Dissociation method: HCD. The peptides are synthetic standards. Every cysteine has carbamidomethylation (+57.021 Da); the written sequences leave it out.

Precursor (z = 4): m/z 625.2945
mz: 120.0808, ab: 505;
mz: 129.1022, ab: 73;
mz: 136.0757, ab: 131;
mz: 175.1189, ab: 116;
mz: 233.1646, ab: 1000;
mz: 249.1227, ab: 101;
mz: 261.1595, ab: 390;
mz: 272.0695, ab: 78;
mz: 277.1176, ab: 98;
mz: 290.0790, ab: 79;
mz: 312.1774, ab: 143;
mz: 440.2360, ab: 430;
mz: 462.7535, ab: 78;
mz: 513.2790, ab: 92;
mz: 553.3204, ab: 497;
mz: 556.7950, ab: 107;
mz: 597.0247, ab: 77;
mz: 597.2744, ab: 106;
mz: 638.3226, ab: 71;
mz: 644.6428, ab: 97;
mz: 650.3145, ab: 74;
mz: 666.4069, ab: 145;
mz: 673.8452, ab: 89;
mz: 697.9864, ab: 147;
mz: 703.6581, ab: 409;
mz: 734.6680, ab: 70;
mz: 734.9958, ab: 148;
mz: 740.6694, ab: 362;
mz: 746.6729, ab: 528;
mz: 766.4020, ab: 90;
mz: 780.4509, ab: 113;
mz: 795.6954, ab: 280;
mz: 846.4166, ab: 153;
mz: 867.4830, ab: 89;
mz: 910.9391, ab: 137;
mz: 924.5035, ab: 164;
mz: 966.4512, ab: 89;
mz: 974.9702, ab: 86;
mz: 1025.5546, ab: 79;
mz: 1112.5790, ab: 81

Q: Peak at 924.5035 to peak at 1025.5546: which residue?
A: Gap 101.0511: threonine (T), residue mass 101.0477.

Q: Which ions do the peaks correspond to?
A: {"y1": 175.1189, "y2": 312.1774, "y3": 440.2360, "y4": 553.3204, "y5": 666.4069, "y6": 780.4509, "y7": 867.4830, "y8": 924.5035, "y8^2": 462.7535, "y9": 1025.5546, "y9^2": 513.2790, "y10": 1112.5790, "y10^2": 556.7950, "y11^2": 638.3226, "y12^2": 673.8452, "y14^2": 766.4020, "y15^2": 846.4166, "y16^2": 910.9391, "y17^2": 974.9702, "y17^3": 650.3145, "y18^3": 703.6581, "y19^3": 746.6729, "y20^3": 795.6954, "y20^4": 597.0247, "b2": 261.1595, "y17-NH3^2": 966.4512, "a2": 233.1646, "int. FE-CO": 249.1227, "int. EC-H2O": 272.0695, "int. FE": 277.1176, "int. EC": 290.0790, "immonium F": 120.0808, "immonium Y": 136.0757, "y20^4 13C": 597.2744}

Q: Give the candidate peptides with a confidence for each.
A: LFECQECGKAYSTGSNLIQHR
Probability correct: 0.99